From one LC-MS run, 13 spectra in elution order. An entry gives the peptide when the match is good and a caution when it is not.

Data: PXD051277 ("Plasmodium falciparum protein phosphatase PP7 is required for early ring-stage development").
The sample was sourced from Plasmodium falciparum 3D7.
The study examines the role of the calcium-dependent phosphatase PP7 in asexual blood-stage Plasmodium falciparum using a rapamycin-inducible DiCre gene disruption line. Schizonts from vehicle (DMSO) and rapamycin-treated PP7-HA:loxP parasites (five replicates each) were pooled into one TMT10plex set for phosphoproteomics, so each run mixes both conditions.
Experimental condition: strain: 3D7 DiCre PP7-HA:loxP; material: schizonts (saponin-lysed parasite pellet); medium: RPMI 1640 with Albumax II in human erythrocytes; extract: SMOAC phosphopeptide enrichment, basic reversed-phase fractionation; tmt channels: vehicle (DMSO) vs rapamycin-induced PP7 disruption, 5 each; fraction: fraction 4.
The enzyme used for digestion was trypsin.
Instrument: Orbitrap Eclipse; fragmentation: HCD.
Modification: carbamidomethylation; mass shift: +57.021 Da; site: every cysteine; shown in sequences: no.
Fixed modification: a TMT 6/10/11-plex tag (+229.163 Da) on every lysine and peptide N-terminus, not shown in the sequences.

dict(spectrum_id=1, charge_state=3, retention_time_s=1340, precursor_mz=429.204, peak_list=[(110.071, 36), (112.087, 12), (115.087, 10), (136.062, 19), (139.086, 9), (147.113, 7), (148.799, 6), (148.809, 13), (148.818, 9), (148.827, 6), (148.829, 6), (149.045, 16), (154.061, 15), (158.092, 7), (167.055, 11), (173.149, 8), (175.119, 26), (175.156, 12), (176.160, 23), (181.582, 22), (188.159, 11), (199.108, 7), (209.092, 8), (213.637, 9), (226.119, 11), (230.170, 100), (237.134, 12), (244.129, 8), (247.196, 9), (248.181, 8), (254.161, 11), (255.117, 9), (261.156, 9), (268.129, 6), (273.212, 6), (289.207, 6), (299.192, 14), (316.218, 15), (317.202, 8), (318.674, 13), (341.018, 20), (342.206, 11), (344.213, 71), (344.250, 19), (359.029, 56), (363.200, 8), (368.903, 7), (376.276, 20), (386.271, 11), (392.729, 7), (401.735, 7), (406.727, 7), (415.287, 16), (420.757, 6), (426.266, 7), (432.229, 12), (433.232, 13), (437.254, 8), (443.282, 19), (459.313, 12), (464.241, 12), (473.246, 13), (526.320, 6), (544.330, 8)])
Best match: unidentified

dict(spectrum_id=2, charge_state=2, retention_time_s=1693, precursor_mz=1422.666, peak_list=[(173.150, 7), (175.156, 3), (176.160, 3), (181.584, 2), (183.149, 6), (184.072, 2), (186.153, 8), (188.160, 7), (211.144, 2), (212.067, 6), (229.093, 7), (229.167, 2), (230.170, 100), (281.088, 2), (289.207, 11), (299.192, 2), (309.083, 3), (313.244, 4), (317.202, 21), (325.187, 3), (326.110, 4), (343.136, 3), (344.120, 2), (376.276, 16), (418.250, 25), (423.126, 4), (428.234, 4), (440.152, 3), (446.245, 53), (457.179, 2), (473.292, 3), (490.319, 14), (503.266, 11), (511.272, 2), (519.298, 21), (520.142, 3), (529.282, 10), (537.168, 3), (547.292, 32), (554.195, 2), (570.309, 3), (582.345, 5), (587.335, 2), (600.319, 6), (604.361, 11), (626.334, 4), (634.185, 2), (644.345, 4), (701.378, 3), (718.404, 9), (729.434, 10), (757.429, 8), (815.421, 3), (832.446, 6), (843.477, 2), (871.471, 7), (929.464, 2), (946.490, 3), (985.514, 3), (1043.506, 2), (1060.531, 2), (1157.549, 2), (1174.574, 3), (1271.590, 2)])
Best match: none found

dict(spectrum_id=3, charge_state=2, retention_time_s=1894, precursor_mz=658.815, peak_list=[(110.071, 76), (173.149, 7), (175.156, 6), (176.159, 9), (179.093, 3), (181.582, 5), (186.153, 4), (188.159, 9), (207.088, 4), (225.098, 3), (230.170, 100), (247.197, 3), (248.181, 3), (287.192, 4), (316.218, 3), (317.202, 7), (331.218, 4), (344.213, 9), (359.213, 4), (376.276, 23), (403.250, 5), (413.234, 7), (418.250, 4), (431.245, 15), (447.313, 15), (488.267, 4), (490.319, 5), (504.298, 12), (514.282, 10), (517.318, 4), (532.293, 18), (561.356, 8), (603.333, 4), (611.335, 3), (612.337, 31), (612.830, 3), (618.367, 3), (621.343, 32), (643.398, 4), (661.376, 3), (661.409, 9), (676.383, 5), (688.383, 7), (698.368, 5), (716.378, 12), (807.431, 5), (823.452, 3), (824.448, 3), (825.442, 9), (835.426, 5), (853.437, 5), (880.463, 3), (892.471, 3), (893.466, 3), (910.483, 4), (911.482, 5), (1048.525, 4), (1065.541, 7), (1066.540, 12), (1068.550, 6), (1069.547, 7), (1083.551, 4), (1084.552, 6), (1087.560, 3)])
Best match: not identified

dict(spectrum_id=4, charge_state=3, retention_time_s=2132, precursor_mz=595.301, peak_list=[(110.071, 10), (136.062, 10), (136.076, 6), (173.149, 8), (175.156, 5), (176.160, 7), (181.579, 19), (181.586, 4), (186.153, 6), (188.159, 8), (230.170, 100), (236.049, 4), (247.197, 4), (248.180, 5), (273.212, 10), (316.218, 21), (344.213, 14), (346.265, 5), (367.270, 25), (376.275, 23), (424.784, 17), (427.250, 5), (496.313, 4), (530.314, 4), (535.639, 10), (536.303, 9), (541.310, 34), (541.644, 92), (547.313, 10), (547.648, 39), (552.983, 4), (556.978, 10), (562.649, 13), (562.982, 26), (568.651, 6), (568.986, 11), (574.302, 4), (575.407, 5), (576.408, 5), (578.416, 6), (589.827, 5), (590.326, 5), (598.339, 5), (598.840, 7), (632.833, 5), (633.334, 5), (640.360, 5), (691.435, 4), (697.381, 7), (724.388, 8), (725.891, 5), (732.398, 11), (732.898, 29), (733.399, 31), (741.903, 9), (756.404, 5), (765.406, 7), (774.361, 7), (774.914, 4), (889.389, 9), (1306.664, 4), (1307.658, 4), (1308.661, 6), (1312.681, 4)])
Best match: NM[+15.9949]YS[+79.9663]DDKK (unlikely); or NM[+15.9949]Y[+79.9663]SDDKK (unlikely)
Peak labels, assuming the first: immonium Y at 136.076, intact tag at 230.170, a_1 at 316.218, b_1 at 344.213, y_2++ at 367.270, y_1 at 376.275, y_3++ at 424.784, b_2-CH4SO at 427.250, prec-H3PO4+++ at 562.649, y_6-H3PO4++ at 598.339

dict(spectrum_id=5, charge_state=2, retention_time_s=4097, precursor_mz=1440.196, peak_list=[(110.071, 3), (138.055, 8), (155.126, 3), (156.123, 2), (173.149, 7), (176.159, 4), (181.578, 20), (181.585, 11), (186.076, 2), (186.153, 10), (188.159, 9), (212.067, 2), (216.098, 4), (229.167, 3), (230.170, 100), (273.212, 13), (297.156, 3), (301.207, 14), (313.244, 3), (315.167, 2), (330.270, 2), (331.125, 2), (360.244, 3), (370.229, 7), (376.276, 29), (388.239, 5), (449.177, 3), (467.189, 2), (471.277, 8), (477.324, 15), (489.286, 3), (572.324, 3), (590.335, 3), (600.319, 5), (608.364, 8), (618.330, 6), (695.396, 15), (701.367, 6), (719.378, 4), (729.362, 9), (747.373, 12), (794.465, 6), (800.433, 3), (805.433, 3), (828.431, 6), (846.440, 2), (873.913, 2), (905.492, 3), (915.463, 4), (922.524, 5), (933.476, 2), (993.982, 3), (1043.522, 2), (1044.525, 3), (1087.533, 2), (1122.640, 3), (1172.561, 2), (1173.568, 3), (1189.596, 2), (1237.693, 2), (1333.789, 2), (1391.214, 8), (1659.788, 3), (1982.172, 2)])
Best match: no reliable match

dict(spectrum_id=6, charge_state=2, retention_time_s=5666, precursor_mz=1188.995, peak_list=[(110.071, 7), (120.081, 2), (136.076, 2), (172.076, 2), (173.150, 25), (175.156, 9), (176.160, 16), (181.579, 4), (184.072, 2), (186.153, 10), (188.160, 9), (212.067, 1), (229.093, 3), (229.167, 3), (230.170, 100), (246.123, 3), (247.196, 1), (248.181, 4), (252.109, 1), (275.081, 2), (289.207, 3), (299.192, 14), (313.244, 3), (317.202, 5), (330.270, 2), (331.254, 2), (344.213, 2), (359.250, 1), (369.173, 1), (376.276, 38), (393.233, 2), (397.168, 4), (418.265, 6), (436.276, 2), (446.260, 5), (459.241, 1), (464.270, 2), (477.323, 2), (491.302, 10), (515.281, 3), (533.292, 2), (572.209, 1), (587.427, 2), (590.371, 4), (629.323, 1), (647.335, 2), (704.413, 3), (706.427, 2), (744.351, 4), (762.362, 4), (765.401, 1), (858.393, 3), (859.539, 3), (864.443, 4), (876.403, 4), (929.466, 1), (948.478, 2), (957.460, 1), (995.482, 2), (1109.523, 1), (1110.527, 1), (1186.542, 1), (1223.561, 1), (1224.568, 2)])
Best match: no peptide assigned

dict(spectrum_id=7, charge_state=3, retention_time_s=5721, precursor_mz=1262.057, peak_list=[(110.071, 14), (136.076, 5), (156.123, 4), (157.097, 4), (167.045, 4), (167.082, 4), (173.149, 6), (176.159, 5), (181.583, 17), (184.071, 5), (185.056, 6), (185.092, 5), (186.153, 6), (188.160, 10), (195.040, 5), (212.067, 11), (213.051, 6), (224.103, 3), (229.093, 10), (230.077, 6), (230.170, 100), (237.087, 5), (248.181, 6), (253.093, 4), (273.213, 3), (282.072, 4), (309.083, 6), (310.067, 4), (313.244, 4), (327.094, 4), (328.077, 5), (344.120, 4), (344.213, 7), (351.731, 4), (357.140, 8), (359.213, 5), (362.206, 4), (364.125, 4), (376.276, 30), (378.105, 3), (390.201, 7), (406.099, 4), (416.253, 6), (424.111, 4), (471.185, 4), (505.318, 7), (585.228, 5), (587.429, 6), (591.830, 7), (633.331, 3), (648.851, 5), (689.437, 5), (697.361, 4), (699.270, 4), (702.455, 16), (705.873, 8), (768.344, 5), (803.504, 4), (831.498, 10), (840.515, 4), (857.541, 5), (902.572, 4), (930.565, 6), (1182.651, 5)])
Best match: none found

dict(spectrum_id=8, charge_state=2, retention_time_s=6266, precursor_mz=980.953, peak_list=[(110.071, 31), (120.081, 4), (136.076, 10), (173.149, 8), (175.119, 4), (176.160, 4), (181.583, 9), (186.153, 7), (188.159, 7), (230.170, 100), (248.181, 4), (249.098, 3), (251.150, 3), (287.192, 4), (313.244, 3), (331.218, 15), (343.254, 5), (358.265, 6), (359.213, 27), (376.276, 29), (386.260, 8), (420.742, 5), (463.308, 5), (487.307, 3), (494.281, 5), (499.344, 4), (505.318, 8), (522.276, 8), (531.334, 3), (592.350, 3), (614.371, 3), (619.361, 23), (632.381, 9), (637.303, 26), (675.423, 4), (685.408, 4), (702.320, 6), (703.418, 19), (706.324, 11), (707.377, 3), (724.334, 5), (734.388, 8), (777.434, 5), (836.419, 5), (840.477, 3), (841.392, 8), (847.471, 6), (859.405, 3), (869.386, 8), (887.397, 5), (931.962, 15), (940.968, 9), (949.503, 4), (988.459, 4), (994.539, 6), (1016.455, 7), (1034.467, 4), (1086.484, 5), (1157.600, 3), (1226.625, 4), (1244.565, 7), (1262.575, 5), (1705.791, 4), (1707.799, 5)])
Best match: EYDS[+79.9663]YFLDNEK (confident)
Peak labels: immonium F at 120.081, immonium Y at 136.076, intact tag at 230.170, a_1 at 331.218, y_1-H2O at 358.265, b_1 at 359.213, y_1 at 376.276, y_2-H2O at 487.307, a_2 at 494.281, y_2 at 505.318, b_2 at 522.276, y_3 at 619.361, b_3 at 637.303, b_4-H3PO4 at 706.324, y_4 at 734.388, y_5 at 847.471, b_5-H3PO4 at 869.386, prec-H3PO4++ at 931.962, y_6 at 994.539, b_6-H3PO4 at 1016.455, y_7 at 1157.600, y_8-H3PO4 at 1226.625, b_8-H3PO4 at 1244.565

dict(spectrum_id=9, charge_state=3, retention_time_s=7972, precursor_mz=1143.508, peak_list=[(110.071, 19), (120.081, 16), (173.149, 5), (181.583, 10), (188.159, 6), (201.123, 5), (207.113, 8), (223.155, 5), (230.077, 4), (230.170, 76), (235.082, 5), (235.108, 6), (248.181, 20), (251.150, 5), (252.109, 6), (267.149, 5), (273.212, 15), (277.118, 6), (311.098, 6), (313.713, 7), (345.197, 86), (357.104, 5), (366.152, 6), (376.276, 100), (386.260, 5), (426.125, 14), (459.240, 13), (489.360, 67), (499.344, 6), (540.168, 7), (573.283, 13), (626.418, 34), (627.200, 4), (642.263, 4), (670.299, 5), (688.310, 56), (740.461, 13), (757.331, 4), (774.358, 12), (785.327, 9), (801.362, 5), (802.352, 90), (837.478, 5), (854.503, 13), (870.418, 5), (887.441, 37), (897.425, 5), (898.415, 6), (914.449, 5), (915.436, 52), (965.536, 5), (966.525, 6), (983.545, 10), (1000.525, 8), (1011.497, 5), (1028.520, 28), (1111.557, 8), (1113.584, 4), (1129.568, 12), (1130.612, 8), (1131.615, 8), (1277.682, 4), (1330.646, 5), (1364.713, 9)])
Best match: no peptide assigned

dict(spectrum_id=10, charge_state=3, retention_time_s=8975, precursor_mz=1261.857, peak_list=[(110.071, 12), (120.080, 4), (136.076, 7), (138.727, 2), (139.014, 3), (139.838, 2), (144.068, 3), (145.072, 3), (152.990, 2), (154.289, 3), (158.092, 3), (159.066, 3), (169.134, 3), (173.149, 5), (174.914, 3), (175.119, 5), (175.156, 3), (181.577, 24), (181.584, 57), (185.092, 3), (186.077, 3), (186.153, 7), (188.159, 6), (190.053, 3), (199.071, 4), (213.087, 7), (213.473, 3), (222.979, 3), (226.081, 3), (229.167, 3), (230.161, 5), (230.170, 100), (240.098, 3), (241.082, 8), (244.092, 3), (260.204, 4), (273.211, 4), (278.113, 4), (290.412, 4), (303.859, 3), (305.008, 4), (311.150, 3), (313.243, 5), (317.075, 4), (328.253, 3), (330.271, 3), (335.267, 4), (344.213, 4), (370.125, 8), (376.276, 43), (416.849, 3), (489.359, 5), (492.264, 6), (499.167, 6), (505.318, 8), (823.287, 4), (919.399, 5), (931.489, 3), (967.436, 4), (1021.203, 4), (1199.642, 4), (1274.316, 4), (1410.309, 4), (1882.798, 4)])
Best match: none found

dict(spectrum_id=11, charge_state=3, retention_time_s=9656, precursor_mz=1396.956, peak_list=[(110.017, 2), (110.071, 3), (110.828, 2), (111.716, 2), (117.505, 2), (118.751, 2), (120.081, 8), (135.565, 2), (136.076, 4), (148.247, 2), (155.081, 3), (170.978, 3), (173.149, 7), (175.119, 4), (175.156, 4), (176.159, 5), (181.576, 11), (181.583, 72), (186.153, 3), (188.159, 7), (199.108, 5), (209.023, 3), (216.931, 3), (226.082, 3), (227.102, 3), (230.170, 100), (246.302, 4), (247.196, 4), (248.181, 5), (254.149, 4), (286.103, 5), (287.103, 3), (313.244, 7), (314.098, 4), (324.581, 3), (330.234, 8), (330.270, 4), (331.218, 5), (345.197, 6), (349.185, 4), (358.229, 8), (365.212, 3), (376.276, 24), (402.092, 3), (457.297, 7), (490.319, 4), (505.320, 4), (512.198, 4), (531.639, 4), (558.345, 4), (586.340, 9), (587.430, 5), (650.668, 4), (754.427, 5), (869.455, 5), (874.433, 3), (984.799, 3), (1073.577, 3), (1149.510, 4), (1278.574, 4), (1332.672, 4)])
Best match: unidentified

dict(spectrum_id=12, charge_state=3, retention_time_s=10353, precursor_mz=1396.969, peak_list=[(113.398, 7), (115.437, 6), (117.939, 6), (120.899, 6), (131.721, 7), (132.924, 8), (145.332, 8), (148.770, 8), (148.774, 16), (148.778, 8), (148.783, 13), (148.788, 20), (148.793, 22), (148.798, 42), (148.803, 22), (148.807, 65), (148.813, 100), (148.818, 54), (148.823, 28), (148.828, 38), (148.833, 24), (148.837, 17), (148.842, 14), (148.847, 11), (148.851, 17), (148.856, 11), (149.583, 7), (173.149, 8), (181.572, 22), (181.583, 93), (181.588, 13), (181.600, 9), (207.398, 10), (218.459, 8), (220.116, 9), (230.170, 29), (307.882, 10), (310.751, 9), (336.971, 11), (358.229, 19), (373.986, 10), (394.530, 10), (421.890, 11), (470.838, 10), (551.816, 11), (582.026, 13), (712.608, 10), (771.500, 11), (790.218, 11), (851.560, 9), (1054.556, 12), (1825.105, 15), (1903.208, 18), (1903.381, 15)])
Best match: none found

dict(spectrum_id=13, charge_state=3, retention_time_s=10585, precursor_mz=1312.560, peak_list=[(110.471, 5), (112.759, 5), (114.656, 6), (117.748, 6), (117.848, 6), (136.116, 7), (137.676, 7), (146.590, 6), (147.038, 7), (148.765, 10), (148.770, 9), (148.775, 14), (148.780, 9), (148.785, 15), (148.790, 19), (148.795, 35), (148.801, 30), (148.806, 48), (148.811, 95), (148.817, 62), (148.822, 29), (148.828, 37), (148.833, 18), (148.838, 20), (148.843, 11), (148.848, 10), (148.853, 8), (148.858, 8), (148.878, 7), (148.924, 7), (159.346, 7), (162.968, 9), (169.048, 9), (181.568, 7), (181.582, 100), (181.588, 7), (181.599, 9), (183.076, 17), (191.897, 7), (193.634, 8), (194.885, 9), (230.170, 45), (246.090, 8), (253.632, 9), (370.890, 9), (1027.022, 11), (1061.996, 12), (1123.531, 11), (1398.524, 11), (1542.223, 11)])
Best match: no peptide assigned